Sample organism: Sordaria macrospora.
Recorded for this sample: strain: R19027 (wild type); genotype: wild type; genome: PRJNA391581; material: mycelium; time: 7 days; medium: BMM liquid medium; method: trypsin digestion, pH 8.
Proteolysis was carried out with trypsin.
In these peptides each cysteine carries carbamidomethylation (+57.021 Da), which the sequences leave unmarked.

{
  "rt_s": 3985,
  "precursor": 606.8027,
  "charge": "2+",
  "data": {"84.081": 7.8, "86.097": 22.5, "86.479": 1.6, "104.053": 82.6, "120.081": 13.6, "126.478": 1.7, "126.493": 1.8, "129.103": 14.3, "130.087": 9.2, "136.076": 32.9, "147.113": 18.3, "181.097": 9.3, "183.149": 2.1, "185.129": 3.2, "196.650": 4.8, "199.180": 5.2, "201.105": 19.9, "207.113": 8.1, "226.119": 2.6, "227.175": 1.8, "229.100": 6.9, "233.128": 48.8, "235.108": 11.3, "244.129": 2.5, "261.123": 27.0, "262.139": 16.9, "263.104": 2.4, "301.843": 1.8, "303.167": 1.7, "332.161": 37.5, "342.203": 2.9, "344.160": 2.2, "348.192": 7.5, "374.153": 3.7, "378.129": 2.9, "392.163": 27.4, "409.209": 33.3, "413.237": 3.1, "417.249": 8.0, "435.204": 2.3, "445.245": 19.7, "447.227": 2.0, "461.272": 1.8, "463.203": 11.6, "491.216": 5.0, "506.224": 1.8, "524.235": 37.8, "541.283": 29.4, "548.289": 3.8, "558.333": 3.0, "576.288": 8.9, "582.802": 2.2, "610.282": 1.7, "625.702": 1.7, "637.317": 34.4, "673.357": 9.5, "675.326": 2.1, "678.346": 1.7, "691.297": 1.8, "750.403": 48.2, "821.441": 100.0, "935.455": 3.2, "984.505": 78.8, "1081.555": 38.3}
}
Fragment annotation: {"84.081": "K-NH3 immonium", "86.097": "L/I immonium", "104.053": "M immonium", "120.081": "F immonium", "129.103": "y1-H2O", "130.087": "y1-NH3", "136.076": "Y immonium", "147.113": "y1", "185.129": "AL internal", "199.180": "LI-CO internal", "201.105": "a2", "207.113": "YA-CO internal", "227.175": "LI internal", "229.100": "b2", "233.128": "PY-CO internal", "235.108": "YA internal", "244.129": "y2-H2O", "261.123": "PY internal", "262.139": "y2", "263.104": "DF internal", "332.161": "PYA internal", "342.203": "LID internal", "348.192": "YAL internal", "374.153": "b3-H2O", "378.129": "DFD internal", "392.163": "b3", "409.209": "y3", "413.237": "ALID internal", "435.204": "a4", "445.245": "PYAL internal", "463.203": "b4", "491.216": "IDFD internal", "506.224": "y4-H2O", "524.235": "y4", "541.283": "y9(2+)", "548.289": "a5", "558.333": "PYALI internal", "576.288": "b5", "637.317": "y5", "673.357": "PYALID internal", "750.403": "y6", "821.441": "y7", "984.505": "y8", "1081.555": "y9"}
Peptide call: MPYALIDFDK
Estimated confidence: 0.99
Molecular formula: C57H85N11O16S; Share of listed intensity explained: 94%; Cleavages seen: 9 of 9; Protein match: non-specific serine/threonine protein kinase (SMACR_00815, A0A8S8ZXH6); Taxon: Sordaria macrospora; Residues whose order the peaks leave open: none